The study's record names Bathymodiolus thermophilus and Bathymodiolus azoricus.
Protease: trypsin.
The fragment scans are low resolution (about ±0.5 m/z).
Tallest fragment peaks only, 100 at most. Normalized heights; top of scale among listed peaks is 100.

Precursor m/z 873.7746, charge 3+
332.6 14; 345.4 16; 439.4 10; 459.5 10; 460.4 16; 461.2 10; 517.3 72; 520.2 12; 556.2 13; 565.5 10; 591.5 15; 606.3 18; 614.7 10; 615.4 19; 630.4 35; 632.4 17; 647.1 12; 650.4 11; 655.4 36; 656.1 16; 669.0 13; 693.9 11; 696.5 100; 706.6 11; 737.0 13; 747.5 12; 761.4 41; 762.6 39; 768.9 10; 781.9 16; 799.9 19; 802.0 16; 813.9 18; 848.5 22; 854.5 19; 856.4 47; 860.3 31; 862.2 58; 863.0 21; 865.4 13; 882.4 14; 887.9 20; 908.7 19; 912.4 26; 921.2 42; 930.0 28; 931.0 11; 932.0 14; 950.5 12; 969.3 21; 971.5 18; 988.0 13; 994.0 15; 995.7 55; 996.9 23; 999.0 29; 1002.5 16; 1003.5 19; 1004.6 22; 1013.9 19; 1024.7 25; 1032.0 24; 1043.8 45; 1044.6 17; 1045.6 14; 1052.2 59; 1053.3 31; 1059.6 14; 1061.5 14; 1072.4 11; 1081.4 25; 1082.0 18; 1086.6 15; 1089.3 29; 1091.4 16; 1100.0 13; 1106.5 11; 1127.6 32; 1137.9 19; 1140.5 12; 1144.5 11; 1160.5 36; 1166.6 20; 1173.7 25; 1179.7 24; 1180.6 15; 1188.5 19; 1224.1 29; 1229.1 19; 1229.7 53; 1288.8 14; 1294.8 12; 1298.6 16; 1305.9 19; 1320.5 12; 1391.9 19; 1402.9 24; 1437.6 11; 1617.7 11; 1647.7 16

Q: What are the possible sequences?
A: IVNVTKGDDANTPQYEIMIGDVAR
Certainty: 99%
Runners-up: none close

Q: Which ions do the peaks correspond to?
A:
ion	m/z
y3	345.4
y4	460.4
y5	517.3
y6	630.4
b6	655.4
y12²⁺	696.5
y7	761.4
b17-H2O²⁺	921.2
b17²⁺	930.0
b18²⁺	995.7
y9	1003.5
b19²⁺	1052.2
b11	1127.6
y10	1166.6
y11	1294.8
y12	1391.9

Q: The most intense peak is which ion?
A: mz=696.5; ion=y12²⁺; description=the last 12 residues (PQYEIMIGDVAR), charge 2+